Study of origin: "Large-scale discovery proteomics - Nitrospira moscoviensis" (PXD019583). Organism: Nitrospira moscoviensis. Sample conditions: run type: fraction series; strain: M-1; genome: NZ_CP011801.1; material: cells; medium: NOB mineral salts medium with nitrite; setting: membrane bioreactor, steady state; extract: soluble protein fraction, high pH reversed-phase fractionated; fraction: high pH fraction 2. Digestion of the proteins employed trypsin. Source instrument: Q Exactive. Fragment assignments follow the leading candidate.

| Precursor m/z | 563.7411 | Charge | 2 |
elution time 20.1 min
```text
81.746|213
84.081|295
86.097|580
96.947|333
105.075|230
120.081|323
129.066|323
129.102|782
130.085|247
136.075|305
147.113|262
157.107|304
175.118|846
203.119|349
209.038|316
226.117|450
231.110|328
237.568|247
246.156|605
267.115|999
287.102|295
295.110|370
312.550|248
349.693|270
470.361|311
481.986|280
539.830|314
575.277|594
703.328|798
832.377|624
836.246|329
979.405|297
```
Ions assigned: immonium F (120.08) | y1-H2O (157.11) | y1 (175.12) | b2-CH4SO (231.11) | y2 (246.16) | a2 (267.12) | b2 (295.11) | y5 (575.28) | y7 (832.38)
First choice: M[+15.9949]FEQAEEAR, 0.99
Matched intensity: 38%
Bond coverage: 4 of 8
Protein: Uncharacterized protein (NITMOv2_3620, A0A0K2GHC3)
Species: Nitrospira moscoviensis
Neutral mass: 1125.468 Da